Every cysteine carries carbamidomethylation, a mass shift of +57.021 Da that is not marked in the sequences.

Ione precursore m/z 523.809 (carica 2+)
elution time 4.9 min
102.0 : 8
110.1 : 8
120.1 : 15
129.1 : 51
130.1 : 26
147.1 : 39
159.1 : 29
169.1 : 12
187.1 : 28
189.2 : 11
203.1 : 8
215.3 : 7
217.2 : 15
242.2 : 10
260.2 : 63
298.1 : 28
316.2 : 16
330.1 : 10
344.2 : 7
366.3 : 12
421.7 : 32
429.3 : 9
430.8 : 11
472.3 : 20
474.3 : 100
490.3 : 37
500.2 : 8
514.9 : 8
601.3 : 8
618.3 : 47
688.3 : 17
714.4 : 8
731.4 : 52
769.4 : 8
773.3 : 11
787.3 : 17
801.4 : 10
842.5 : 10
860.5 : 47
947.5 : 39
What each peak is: {"y1-18": 129.1, "y1": 147.1, "a2": 159.1, "b2-18": 169.1, "b2": 187.1, "y2-18": 242.2, "y2": 260.2, "b3-18": 298.1, "b3": 316.2, "y6^2": 366.3, "b4": 429.3, "y7^2": 430.8, "y4-18": 472.3, "y8^2": 474.3, "y4": 490.3, "precursor-18^2": 514.9, "y5-17": 601.3, "y5": 618.3, "y6-17": 714.4, "y6": 731.4, "b7-18": 769.4, "b7": 787.3, "y7-18": 842.5, "y7": 860.5, "y8": 947.5}
Candidates:
1. VSELKTELK (99%)
PTMs: none
Monoisotopic mass: 1045.6019 Da
Cleavages seen: 7 of 8
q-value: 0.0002

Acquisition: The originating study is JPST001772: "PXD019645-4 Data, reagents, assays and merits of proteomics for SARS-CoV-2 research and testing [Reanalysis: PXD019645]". Protease used: trypsin. For these measurements the instrument was Orbitrap Fusion Lumos. Fragments were measured at unit resolution, so match them within 0.5 m/z.